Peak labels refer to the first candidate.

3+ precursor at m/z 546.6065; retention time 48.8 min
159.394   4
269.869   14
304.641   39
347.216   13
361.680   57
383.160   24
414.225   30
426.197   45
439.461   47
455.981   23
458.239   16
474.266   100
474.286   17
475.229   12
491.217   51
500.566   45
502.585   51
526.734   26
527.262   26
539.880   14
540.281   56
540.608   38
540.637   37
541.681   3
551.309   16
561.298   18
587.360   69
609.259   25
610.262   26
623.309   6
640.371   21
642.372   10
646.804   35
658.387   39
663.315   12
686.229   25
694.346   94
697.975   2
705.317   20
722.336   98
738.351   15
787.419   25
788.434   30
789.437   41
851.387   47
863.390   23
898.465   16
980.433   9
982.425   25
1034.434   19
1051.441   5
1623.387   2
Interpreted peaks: 474.266 -> y4+ | 587.360 -> y5+ | 658.387 -> y6+ | 787.419 -> y7+ | 609.259 -> b5+ | 722.336 -> b6+ | 361.680 -> b6++ | 851.387 -> b7+ | 426.197 -> b7++ | 980.433 -> b8+ | 646.804 -> b11++ | 898.465 -> y8-H2O+ | 705.317 -> b6-NH3+ | 1034.434 -> b9-NH3+ | 694.346 -> a6+ | 540.608 -> parent-H2O+++
Rank 1: NKLNDLEEALQQAK plus an aluminium ion in place of three protons (+23.958 Da), site not determined - 90%

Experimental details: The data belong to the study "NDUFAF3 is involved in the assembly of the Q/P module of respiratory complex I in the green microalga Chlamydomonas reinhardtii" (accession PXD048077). Species of origin: Chlamydomonas reinhardtii. The sample: material: purified mitochondria; extract: immunoprecipitation eluate. The protease here was trypsin. Spectra were acquired on Q Exactive.